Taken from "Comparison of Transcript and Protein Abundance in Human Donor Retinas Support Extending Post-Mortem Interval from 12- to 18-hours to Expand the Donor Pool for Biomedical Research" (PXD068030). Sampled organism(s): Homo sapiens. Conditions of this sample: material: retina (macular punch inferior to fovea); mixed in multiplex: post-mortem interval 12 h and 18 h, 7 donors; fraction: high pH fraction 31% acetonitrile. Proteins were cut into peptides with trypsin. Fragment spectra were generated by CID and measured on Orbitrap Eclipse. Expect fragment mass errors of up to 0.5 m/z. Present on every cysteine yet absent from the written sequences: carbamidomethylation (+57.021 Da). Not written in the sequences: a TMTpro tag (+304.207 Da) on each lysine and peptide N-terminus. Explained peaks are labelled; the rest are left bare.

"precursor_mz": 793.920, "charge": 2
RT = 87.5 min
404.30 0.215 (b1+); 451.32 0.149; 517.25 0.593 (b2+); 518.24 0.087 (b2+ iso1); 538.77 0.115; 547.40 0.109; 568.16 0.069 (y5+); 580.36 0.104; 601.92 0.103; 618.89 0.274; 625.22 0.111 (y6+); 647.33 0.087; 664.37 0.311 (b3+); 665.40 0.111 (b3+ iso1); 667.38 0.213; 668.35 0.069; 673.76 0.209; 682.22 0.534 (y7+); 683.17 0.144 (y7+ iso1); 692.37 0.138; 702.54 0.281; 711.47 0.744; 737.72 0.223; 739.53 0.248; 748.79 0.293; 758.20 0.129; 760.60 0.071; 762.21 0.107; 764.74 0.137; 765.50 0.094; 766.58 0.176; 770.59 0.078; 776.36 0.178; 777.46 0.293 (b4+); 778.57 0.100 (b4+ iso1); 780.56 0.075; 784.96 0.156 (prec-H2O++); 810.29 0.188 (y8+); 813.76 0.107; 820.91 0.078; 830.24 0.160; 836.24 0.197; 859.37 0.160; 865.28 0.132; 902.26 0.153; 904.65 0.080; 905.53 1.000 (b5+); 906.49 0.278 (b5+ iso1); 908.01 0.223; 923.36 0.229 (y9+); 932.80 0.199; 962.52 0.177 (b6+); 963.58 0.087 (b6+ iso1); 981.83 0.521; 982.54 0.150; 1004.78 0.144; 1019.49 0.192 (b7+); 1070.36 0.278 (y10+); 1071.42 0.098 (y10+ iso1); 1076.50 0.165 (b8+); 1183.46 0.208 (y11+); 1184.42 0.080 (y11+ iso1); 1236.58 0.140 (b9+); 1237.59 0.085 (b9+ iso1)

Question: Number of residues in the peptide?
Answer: A total of 12 residues.

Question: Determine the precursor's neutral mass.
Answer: The m/z less the proton mass (1.00728), all multiplied by 2, is 1585.825 Da.

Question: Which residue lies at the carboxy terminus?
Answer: F, that is, phenylalanine.

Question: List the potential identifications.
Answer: VIFLQGGGCGQF
How sure: secure

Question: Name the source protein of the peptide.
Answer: Phosphoserine aminotransferase (PSAT1, Q9Y617), residues 72 to 83.

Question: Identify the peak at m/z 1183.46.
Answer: The peak at m/z 1183.46 comes from y11+, that is, the last 11 residues (IFLQGGGCGQF), charge 1+.